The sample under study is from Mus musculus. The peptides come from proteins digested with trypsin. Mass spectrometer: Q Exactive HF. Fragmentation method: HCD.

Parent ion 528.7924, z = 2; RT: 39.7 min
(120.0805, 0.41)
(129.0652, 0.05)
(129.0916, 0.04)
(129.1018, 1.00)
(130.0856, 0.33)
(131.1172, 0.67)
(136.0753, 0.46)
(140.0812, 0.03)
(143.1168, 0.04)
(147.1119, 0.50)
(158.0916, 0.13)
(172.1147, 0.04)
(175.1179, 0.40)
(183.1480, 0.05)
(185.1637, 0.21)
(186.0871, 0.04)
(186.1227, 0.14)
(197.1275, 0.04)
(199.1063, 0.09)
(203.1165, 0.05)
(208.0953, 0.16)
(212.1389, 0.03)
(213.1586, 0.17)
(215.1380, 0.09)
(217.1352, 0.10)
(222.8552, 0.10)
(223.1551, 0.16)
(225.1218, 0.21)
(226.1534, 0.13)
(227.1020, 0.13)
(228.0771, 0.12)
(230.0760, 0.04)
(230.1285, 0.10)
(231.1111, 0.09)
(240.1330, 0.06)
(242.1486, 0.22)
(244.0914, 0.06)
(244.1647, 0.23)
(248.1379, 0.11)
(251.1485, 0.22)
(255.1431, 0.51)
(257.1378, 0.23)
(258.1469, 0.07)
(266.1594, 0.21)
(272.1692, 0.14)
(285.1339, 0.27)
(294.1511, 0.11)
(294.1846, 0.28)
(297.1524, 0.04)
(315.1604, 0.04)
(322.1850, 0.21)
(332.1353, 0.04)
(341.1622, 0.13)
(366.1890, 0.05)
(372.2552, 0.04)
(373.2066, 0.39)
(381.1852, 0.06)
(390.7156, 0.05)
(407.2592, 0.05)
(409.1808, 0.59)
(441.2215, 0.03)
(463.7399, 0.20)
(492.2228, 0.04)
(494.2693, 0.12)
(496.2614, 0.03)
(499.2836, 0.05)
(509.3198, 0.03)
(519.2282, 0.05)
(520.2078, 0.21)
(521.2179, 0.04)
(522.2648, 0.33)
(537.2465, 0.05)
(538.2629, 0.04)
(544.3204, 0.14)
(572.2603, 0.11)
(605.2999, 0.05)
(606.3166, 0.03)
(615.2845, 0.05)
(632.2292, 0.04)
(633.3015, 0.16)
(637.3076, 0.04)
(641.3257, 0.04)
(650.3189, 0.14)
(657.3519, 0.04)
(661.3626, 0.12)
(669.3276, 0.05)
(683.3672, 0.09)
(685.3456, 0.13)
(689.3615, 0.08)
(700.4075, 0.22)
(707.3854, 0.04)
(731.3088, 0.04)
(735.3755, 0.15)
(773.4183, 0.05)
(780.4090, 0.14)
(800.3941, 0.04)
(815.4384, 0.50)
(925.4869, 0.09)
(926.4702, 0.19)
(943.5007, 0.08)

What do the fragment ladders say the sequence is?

The precursor at m/z 528.7924, charge 2+, has a neutral mass of 1055.570 Da.

y ions, from the C-terminus, starting at water plus a proton (19.018):
y1 147.1119: +128.0941 = K
y2 294.1846: +147.0727 = F
y3 407.2592: +113.0746 = L/I
y4 544.3204: +137.0612 = H
y? 700.4075: +156.0871 = possibly R, or G + V (order not shown)
y? 815.4384: +115.0309 = D
y? 943.5007: +128.0623 = Q
Subtract the last y ion from the whole peptide (MH+): 113.08 = L/I

Start at 1.007 (a proton) and follow the b series from the N-terminus:
b2 242.1486: +241.1413 = possibly L/I + Q (order not shown)
b? 650.3189: +408.1703 = residues left unassigned
The last b ion falls 388.25 short of MH+ minus water, which corresponds to residues left unassigned

Reading, N- to C-terminus: LQD[gap 156.0871]HLFK (unresolved stretches are given as masses). L stands for leucine or isoleucine, which have the same mass.

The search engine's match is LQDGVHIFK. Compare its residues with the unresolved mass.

Gap 156.0871 -> GV (156.090)
Whole peptide: calculated 1055.576 Da, measured 1055.570.

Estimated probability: 0.99
What each peak is:
y1-H2O 129.1018
DGVH internal 409.1808
y1 147.1119
y7 815.4384
imm F 120.0805
b7-H2O²⁺ 373.2066
y1-NH3 130.0856
y2 294.1846
y6 700.4075
b2 242.1486
b2-NH3 225.1218
y8-NH3²⁺ 463.7399
y8-NH3 926.4702
b6-NH3 633.3015
y4 544.3204
b6 650.3189
y8-H2O 925.4869
y8 943.5007
y3 407.2592
Probable second peptide in the scan: HFVGMLPEK (2+, m/z 529.28): b2 285.1339, b4 441.2215, b5 572.2603, b6 685.3456, y7 773.4183